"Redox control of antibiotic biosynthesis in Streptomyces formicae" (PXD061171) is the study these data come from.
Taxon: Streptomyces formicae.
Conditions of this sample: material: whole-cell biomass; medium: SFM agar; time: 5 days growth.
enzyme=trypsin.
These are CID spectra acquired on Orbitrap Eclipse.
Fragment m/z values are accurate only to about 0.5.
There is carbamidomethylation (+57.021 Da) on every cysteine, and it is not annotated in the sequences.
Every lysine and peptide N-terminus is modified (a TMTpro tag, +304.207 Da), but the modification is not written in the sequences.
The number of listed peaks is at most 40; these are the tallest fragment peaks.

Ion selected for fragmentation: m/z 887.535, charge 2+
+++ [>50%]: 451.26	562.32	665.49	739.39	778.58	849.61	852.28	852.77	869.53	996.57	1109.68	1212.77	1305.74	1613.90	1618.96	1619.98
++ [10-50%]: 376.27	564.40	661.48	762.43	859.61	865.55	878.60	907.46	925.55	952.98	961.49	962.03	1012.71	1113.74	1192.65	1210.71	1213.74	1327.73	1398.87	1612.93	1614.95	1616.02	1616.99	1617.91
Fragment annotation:
451.26 → y1 +K
564.40 → y2 +L
665.49 → y3 +T
778.58 → y4 +L
849.61 → y5 +A
1012.71 → y6 +Y
1113.74 → y7 +T
1212.77 → y8 +V
1327.73 → y9 +D
1398.87 → y10 +A
376.27 → b1 +A
562.32 → b3 +AD
661.48 → b4 +V
762.43 → b5 +T
925.55 → b6 +Y
996.57 → b7 +A
1109.68 → b8 +L
1210.71 → b9 +T
907.46 → b6-18
1192.65 → b9-18
1305.74 → b10-18
878.60 → precursor-18(2+)
1213.74 → y8 iso1
Possible peptides:
1. AADVTYALTLK: 0.99
Mods: only the fixed ones
Intensity explained: 62%
Bond coverage: 10 of 10
Organism: Streptomyces formicae
Residues whose order the peaks leave open: none